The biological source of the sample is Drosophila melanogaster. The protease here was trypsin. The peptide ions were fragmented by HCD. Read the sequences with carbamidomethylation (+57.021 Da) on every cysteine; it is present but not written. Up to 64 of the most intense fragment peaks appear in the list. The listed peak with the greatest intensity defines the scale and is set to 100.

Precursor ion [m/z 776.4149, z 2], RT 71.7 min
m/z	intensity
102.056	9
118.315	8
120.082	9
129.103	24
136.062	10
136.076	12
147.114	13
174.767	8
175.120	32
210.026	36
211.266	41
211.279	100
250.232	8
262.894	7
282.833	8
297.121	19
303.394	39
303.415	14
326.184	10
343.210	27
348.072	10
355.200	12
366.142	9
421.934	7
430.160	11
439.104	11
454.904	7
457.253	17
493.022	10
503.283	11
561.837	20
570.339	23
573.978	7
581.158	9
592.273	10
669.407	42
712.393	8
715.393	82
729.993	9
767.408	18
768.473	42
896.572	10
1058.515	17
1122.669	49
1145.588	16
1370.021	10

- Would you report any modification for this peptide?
  No reportable modification.

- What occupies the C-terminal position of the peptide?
  R, arginine.

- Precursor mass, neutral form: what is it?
  It is 1550.815 Da, since (m/z − 1.00728) × 2 gives that value.

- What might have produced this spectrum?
  1) EGQDPEKVVLNPAR, 0.99

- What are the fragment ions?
  a(1) at 102.056, y(1) at 175.120, b(3)-H2O at 297.121, y(3)-NH3 at 326.184, y(3) at 343.210, int PEK at 355.200, b(4) at 430.160, y(4) at 457.253, y(10)++ at 561.837, y(5) at 570.339, y(6) at 669.407, p-H2O++ at 767.408, y(7) at 768.473, y(8) at 896.572, y(10) at 1122.669

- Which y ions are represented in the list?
  y1, y3, y4, y5, y6, y7, y8 and y10.

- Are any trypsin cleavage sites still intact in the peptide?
  1 missed, following K7.